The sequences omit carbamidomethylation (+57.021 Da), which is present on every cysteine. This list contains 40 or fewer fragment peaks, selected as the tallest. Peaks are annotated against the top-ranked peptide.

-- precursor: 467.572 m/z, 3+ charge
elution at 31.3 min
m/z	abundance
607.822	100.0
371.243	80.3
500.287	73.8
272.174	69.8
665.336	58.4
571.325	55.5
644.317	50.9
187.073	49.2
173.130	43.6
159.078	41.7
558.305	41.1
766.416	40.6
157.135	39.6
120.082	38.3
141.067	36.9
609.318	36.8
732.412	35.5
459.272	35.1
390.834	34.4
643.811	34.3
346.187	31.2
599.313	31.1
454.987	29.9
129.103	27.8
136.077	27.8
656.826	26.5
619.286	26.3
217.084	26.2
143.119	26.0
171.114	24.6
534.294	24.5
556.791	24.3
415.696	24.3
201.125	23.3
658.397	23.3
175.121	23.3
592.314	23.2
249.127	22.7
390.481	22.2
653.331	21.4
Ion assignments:
immonium F	120.082
a2+	159.078
y1+	175.121
b2+	187.073
y2+	272.174
y3+	371.243
b7++	415.696
y4+	500.287
y5+	571.325
y10-NH3++	599.313
y10++	607.822
b5+	619.286
y11-NH3++	656.826
y11++	665.336
Peptide call: ADFREPNAEVPR (99%)
Modifications: none
Calculated monoisotopic mass: 1399.6844 Da
Observed mass: 1399.694 Da
Residues the ladder does not order: F3-E5, P6-N7

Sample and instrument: Organism: Homo sapiens. Digestion: trypsin. Acquired with HCD fragmentation.